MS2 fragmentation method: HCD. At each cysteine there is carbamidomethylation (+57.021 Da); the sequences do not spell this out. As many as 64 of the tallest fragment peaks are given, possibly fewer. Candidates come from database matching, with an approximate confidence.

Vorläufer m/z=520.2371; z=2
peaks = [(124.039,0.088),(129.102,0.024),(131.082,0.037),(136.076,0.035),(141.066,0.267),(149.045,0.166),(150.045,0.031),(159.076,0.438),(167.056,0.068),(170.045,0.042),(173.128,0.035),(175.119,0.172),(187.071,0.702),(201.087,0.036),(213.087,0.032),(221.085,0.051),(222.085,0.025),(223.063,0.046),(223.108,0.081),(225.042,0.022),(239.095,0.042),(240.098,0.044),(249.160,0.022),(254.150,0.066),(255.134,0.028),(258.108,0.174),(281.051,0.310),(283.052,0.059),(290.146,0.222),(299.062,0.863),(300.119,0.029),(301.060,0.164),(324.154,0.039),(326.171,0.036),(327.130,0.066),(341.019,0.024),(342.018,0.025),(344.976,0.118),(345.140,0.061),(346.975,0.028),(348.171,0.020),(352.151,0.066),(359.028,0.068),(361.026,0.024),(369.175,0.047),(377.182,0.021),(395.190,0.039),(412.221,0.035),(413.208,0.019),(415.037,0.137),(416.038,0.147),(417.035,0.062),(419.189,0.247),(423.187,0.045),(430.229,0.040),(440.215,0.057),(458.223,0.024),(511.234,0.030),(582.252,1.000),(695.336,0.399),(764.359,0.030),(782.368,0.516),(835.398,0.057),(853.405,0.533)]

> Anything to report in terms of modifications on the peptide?
None.

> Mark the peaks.
136.076 immonium Y | 159.076 a2 | 175.119 y1 | 187.071 b2 | 201.087 internal EA | 240.098 b3-H2O | 258.108 b3 | 290.146 y2 | 327.130 b4-H2O | 345.140 b4 | 348.171 y5++ | 419.189 y3 | 430.229 a5 | 440.215 b5-H2O | 458.223 b5 | 511.234 parent-H2O++ | 582.252 y4 | 695.336 y5 | 764.359 y6-H2O | 782.368 y6 | 835.398 y7-H2O | 853.405 y7

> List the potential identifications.
#1 GEASLYEDR, 0.99